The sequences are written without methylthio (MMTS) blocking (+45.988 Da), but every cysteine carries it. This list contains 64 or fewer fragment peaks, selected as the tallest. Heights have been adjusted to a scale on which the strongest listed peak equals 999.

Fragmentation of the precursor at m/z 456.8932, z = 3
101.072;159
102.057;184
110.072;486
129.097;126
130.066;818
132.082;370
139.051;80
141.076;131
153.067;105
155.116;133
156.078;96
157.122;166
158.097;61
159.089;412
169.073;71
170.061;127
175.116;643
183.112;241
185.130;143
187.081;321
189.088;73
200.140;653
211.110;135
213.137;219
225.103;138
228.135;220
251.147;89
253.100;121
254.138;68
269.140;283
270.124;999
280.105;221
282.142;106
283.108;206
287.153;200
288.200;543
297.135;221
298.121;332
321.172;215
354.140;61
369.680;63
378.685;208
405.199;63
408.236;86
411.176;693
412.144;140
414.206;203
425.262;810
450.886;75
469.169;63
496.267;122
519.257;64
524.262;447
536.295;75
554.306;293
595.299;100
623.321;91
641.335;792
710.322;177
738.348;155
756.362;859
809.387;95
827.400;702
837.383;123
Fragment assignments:
175.12,y1
288.20,y2
425.26,y3
213.14,y3++
554.31,y4
641.34,y5
321.17,y5++
756.36,y6
378.69,y6++
827.40,y7
414.21,y7++
408.24,y3-NH3
536.30,y4-H2O
269.14,y4-NH3++
623.32,y5-H2O
738.35,y6-H2O
369.68,y6-H2O++
809.39,y7-H2O
405.20,y7-H2O++
519.26,y9-NH3++
297.14,b2-H2O
298.12,b2-NH3
411.18,b3-H2O
524.26,b4-H2O
595.30,b5-H2O
710.32,b6-H2O
101.07,a1
287.15,a2
450.89,p-H2O+++
185.13,internal LA
200.14,internal NL-CO
228.14,internal NL
354.14,internal SEH
469.17,internal DSEH
110.07,Imm-H
159.09,Imm-W
Sequence: QWNLADSEHLR (very high)
Formula: C59H89N19O19
Explained intensity: 66%
Bonds covered: 7 of 10
Observed mass: 1367.658 Da
Residues the ladder does not order: Q1-L4

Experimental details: Sample organism: Solanum tuberosum. The study compares tuber proteomes of potato cultivars and diploid Solanum hybrid clones that are highly resistant or susceptible to the soft-rot bacterium Dickeya solani. Tubers were wounded and inoculated with bacteria, mock-inoculated with water, or left intact, and sampled 8 hours later for label-free proteomics. Sample details: material: tuber tissue. The peptides come from proteins digested with trypsin. Instrument = Q Exactive.